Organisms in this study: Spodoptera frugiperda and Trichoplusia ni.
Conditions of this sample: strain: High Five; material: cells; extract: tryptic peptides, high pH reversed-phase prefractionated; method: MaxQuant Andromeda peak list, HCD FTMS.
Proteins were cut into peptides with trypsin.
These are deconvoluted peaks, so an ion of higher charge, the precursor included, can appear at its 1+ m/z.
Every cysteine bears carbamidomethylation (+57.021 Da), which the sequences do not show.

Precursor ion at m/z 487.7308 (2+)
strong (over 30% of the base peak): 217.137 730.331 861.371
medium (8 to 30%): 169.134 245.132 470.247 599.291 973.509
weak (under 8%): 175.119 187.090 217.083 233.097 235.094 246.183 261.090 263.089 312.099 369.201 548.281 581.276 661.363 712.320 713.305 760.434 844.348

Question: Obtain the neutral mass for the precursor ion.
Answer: Result 973.447 Da; calc: (m/z − 1.00728) × 2.

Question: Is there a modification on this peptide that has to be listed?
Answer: Negative.

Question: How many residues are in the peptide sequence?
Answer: A total of 8 residues.

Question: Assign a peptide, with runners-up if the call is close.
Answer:
1. IMMETGHR, very high, 99%

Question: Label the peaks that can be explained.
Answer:
m/z 175.119: y1
m/z 369.201: y3
m/z 470.247: y4
m/z 599.291: y5
m/z 730.331: y6
m/z 861.371: y7
m/z 245.132: b2
m/z 581.276: y5-H2O
m/z 712.320: y6-H2O
m/z 713.305: y6-NH3
m/z 844.348: y7-NH3
m/z 217.137: a2
m/z 233.097: int ME-CO
m/z 235.094: int MM-CO
m/z 261.090: int ME
m/z 263.089: int MM

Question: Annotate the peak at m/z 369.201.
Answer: The signal at m/z 369.201 is annotated y3: the last 3 residues (GHR), charge 1+.

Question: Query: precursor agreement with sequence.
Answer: The calculated m/z comes out at 487.7310, for an error of -0.3 ppm.